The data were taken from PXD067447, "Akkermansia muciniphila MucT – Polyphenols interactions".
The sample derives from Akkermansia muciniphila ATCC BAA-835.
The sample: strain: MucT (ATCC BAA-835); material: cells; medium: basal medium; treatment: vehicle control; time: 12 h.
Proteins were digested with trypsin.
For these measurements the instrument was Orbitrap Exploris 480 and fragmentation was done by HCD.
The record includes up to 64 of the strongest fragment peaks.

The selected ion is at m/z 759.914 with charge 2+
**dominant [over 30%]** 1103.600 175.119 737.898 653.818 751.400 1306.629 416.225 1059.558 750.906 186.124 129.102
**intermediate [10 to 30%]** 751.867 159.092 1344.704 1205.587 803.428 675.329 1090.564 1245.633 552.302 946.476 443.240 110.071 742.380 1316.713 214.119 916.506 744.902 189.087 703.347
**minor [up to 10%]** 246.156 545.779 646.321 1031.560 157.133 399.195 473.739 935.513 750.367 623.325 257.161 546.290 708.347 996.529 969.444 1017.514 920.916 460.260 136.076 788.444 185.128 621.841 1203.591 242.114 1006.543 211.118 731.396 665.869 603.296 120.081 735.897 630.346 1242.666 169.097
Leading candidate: STARPAFNTIWVR, 99%
Elemental formula: C69H107N21O18; Bond coverage: 10 of 12; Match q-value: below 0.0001; Protein's organism: Akkermansia muciniphila; Measured neutral mass: 1517.813 Da
Peak assignments: 120.08 -> imm F, 159.09 -> imm W, 169.10 -> int(PA), 175.12 -> y1, 189.09 -> b2, 242.11 -> b3-H2O, 257.16 -> y2-NH3, 399.20 -> b4-NH3, 416.23 -> b4, 443.24 -> y3-NH3, 460.26 -> y3, 473.74 -> b9^2, 552.30 -> y9^2, 621.84 -> y10-NH3^2, 623.33 -> b11^2, 630.35 -> y10^2, 665.87 -> y11^2, 731.40 -> b7, 750.91 -> parent-H2O^2, 751.40 -> parent-NH3^2, 788.44 -> y6, 935.51 -> y7, 946.48 -> b9, 1006.54 -> y8, 1031.56 -> a10, 1059.56 -> b10, 1103.60 -> y9, 1242.67 -> y10-NH3, 1245.63 -> b11, 1316.71 -> a12, 1344.70 -> b12